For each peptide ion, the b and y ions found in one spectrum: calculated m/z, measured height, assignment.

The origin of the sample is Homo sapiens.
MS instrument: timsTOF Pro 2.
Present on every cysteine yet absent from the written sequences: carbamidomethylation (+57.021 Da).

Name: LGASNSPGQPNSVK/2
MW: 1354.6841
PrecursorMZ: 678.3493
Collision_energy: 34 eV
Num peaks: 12
329.182 86 b_4
443.225 53 b_5
530.257 58 b_6
544.309 90 y_5
672.367 53 y_6
684.331 24 b_8
729.389 100 y_7
812.390 35 b_9
826.442 57 y_8
913.474 70 y_9
1027.517 60 y_10
1114.549 34 y_11

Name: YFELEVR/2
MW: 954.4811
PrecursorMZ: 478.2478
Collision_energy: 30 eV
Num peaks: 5
274.187 77 y_2
311.139 77 b_2
516.314 100 y_4
645.357 88 y_5
792.425 54 y_6

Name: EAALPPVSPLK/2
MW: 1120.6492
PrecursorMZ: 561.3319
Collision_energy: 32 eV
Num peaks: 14
201.087 18 b_2
260.197 19 y_2
272.124 3 b_3
357.250 19 y_3
385.208 18 b_4
444.282 20 y_4
543.350 13 y_5
579.314 15 b_6
640.403 39 y_6
678.382 20 b_7
737.456 100 y_7
850.540 13 y_8
921.577 15 y_9
975.551 10 b_10

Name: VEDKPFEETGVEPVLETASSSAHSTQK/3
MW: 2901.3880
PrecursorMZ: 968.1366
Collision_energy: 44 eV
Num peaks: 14
379.693 5 y_7++
538.251 52 b_9++
569.293 63 b_5
600.310 72 y_5
671.347 59 y_6
673.831 84 y_13++
758.379 59 y_7
771.892 63 y_15++
835.420 67 b_15++
845.404 44 b_7
932.443 45 y_9
964.982 100 y_19++
974.447 19 b_8
1233.571 18 y_12

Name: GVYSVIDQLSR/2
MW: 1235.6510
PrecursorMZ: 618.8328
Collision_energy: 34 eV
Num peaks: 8
320.160 71 b_3
503.294 64 y_4
618.321 32 y_5
731.405 100 y_6
734.372 52 b_7
830.473 64 y_7
917.505 33 y_8
1080.568 27 y_9

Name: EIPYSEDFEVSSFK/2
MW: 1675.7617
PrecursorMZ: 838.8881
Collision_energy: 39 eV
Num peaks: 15
243.134 42 b_2
340.187 48 b_3
381.213 50 y_3
468.245 77 y_4
503.250 50 b_4
567.314 25 y_5
696.356 61 y_6
719.325 66 b_6
834.352 46 b_7
843.425 45 y_7
958.452 38 y_8
1087.494 100 y_9
1174.526 55 y_10
1337.590 29 y_11
1434.642 59 y_12